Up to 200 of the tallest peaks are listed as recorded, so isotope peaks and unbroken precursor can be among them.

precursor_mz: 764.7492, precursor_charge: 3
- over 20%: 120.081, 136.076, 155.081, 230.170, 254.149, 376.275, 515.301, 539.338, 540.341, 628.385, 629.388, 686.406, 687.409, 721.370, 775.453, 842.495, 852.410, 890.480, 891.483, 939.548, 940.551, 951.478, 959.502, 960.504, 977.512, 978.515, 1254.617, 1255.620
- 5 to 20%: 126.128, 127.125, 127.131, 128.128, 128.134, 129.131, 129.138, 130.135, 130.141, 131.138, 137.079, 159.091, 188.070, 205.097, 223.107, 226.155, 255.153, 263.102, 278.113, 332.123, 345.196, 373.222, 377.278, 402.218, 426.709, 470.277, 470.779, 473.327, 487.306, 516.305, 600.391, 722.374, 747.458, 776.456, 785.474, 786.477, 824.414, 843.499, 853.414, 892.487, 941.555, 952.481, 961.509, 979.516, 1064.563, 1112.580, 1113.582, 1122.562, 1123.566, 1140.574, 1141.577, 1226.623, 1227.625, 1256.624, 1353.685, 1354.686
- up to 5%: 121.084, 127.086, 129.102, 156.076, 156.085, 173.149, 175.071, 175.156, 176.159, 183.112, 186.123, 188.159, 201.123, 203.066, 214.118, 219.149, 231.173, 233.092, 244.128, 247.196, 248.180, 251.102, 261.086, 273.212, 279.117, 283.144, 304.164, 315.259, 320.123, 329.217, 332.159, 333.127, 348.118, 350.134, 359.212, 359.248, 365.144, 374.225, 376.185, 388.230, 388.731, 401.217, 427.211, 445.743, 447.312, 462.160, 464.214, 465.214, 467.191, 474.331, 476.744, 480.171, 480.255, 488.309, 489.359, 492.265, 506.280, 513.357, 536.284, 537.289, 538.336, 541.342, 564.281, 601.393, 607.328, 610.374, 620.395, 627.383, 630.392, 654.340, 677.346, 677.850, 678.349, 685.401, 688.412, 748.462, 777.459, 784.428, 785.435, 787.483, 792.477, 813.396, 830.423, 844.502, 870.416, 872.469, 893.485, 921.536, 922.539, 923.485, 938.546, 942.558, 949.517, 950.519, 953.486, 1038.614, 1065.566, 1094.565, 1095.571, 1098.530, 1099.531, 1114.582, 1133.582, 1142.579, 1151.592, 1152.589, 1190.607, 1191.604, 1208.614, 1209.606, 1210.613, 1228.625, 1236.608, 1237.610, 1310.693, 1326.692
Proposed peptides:
1. [+229.1629]-DGLLFDSYNVPGVFYK[+229.1629] (confidence 99%)
Modifications: a TMT 6/10/11-plex tag on the N-terminus and a TMT 6/10/11-plex tag on K16; Backbone bonds with an ion: 15 of 15; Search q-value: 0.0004; Species: Drosophila melanogaster
Fragment matches: 939.548 is y6 | 628.385 is b4 | 940.551 is y6 iso1 | 686.406 is y3 | 539.338 is y2 | 890.480 is b6 | 136.076 is immonium Y | 376.275 is y1 | 515.301 is b3 | 977.512 is b7 | 891.483 is b6 iso1 | 155.081 is int. PG | 959.502 is b7-H2O | 1255.620 is b9 iso1 | 687.409 is y3 iso1 | 230.170 is cleaved tag | 629.388 is b4 iso1 | 775.453 is b5 | 960.504 is b7-H2O iso1 | 254.149 is int. VPG | 978.515 is b7 iso1 | 120.081 is immonium F | 1254.617 is b9 | 842.495 is y5 | 540.341 is y2 iso1 | 129.138 is tag reporter | 127.131 is tag reporter | 128.128 is tag reporter | 130.141 is tag reporter | 131.138 is tag reporter | 128.134 is tag reporter | 126.128 is tag reporter | 130.135 is tag reporter | 843.499 is y5 iso1 | 129.131 is tag reporter | 127.125 is tag reporter | 941.555 is y6 iso2 | 776.456 is b5 iso1 | 332.123 is int. FDS-H2O | 263.102 is int. FD | 785.474 is y4 | 516.305 is b3 iso1 | 402.218 is b2 | 223.107 is int. SY-CO | 487.306 is a3 | 1141.577 is b8 iso1 | 1140.574 is b8 | 1256.624 is b9 iso2 | 278.113 is int. YN | 892.487 is b6 iso2 | 377.278 is y1 iso1 | 345.196 is b1 | 470.277 is y6 2+ | 979.516 is b7 iso2 | 470.779 is y6 2+ iso1 | 600.391 is a4 | 137.079 is immonium Y iso1 | 1354.686 is b10 iso1 | 961.509 is b7-H2O iso2 | 786.477 is y4 iso1 | 1112.580 is a8 | 1227.625 is a9 iso1 | 1123.566 is b8-H2O iso1 | 1226.623 is a9 | 1113.582 is a8 iso1 | 824.414 is y12-NH3 2+ | 1353.685 is b10 | 255.153 is int. VPG iso1 | 747.458 is a5 | 1122.562 is b8-H2O | 401.217 is int. PGVF | 365.144 is int. SYN | 630.392 is b4 iso2 | 688.412 is y3 iso2 | 844.502 is y5 iso2 | 186.123 is int. NV-CO | 251.102 is int. SY | 127.086 is int. PG-CO | 1142.579 is b8 iso2 | 376.185 is int. LFD | 601.393 is a4 iso1 | 777.459 is b5 iso2 | 231.173 is cleaved tag iso1 | 950.519 is a7 iso1 | 949.517 is a7 | 156.085 is int. PG iso1 | 488.309 is a3 iso1 | 350.134 is int. FDS | 541.342 is y2 iso2 | 121.084 is immonium F iso1 | 1236.608 is b9-H2O | 304.164 is int. GVF | 214.118 is int. NV | 1237.610 is b9-H2O iso1 | 748.462 is a5 iso1 | 893.485 is b6 iso3 | 787.483 is y4 iso2 | 464.214 is int. SYNV | 1038.614 is y7 | 279.117 is int. YN iso1 | 233.092 is int. SY-H2O | 610.374 is b4-H2O | 203.066 is int. DS | 333.127 is int. FDS-H2O iso1 | 872.469 is b6-H2O | 1114.582 is a8 iso2 | 942.558 is y6 iso3 | 1228.625 is a9 iso2 | 359.248 is y1-NH3 | 465.214 is int. SYNV iso1 | 480.171 is int. DSYN | 175.071 is int. DS-CO | 564.281 is int. PGVFY

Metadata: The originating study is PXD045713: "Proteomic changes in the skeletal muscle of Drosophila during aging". Origin (species): Drosophila melanogaster. Recorded for this sample: run type: fraction series; strain: w1118; material: thorax (skeletal muscle), male; mixed conditions: age 1 week and 8 weeks; fraction: 2. Cleavage enzyme: trypsin. Instrument: Orbitrap Fusion (fragmentation by HCD).